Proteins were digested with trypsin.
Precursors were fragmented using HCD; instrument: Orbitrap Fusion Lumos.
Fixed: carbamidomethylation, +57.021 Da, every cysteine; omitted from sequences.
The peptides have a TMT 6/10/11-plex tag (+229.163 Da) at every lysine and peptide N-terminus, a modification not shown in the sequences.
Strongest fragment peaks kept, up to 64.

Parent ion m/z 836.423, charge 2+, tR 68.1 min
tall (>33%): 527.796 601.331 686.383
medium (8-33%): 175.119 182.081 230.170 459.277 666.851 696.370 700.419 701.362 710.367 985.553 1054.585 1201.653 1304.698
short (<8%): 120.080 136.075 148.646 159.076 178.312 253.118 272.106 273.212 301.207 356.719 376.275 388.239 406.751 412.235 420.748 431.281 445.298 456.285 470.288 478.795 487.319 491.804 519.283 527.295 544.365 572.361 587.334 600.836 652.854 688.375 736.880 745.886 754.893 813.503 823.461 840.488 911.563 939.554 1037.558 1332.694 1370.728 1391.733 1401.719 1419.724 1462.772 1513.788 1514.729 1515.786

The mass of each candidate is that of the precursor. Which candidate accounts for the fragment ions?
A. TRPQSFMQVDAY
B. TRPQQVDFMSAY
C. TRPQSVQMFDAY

Choice B, TRPQQVDFMSAY. b and y ions matched in the spectrum: 8 for A, 14 for B and 8 for C.

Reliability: almost certain, 99%
Explained peaks:
  120.080 F immonium
  136.075 Y immonium
  159.076 internal SA
  182.081 y1
  230.170 cleaved tag
  253.118 y2
  487.319 b2
  519.283 b7-NH3^2+
  527.796 b7^2+
  601.331 b8^2+
  666.851 b9^2+
  701.362 b10-H2O^2+
  710.367 b10^2+
  736.880 b11-H2O^2+
  745.886 b11^2+
  823.461 b5-NH3
  840.488 b5
  911.563 a6
  939.554 b6
  1037.558 b7-NH3
  1054.585 b7
  1201.653 b8
  1304.698 a9
  1332.694 b9
  1391.733 a10
  1401.719 b10-H2O
  1419.724 b10